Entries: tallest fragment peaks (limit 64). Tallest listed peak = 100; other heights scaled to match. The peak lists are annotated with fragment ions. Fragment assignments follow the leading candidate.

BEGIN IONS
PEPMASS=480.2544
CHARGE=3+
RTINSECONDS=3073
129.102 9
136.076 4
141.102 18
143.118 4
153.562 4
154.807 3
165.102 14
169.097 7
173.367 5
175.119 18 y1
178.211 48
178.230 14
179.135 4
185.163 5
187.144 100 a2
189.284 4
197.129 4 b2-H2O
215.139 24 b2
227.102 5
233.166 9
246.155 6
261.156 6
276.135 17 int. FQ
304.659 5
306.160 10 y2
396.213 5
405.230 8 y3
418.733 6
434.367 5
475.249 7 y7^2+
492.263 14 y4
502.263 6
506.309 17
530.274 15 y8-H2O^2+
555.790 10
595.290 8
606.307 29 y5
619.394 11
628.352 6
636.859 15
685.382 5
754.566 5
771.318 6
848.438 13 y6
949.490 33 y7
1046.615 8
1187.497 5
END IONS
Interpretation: TLFQTK[GG]NSVMR (0.99)
PTMs: a diglycine remnant of ubiquitin on K6; Elemental formula: C61H103N19O19S; Mass error: +1.1 ppm; Matched intensity: 50%; Bonds covered: 8 of 10; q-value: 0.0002; Organism: Homo sapiens

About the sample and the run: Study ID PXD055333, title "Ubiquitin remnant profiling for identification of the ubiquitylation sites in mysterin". This sample is of Homo sapiens origin. Sample details: strain: HEK293T; material: cells; genotype: mysterin RING finger and RZ finger mutant (H4014N/H4509A) overexpression; extract: K-ε-GG ubiquitin remnant peptide enrichment. The peptides result from digestion with trypsin. Fragment spectra were generated by HCD and measured on Orbitrap Fusion Lumos.